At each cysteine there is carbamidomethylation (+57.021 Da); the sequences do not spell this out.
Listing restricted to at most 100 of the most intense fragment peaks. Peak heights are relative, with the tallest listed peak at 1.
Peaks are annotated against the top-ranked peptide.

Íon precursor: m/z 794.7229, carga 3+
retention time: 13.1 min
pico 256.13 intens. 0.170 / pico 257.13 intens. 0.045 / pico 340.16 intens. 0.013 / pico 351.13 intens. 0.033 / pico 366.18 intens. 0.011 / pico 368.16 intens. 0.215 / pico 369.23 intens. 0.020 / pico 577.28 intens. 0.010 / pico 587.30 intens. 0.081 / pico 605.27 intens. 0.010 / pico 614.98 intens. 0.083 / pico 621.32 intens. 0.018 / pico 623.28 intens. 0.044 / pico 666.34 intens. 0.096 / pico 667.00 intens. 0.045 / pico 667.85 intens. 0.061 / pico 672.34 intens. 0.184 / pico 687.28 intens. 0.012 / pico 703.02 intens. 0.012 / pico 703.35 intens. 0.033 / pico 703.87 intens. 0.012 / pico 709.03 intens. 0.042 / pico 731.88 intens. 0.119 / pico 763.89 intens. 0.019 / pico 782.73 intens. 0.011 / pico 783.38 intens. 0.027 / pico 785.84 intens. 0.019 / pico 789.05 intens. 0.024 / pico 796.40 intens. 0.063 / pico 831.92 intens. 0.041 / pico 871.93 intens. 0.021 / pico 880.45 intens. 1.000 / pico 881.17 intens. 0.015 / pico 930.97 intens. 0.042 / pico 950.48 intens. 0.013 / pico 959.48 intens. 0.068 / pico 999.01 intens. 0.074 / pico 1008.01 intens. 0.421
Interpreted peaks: 369.23 [y3 +PPR], 667.85 [y11^2], 731.88 [y13^2 +GA], 796.40 [y14^2 +E], 831.92 [y15^2 +A], 880.45 [y16^2 +P], 930.97 [y17^2 +T], 959.48 [y18^2 +G], 1008.01 [y19^2 +P], 672.34 [y19^3], 368.16 [b3 +[-17.0265]-QQQ], 623.28 [b6 +PGT], 871.93 [y16-NH3^2], 950.48 [y18-H2O^2], 999.01 [y19-H2O^2], 351.13 [b3-NH3], 605.27 [b6-H2O], 340.16 [a3], 789.05 [prec-NH3^3], 256.13 [int(PGT)], 257.13 [int(QQ)]
First choice: [-17.0265]-QQQPGTPAEGAPQQEQAQRPPR, probable, 90%
Chemical formula: C99H156N34O35
Precursor mass error: -0.2 ppm
Intensity explained: 83%
Backbone bonds with an ion: 9 of 21
Taxon: Myxococcus xanthus
Precursor neutral mass: 2381.147 Da
Residues whose order the peaks leave open: Q1-Q3, G10-A11, P12-R19, P20-R22

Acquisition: Taxon: Myxococcus xanthus DK 1622. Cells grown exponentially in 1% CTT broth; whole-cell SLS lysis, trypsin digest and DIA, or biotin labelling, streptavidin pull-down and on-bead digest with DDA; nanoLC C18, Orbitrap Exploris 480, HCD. Recorded for this sample: strain: DK1622 background; material: cells. Enzyme: trypsin. Instrument: Orbitrap Exploris 480 (fragmentation by HCD).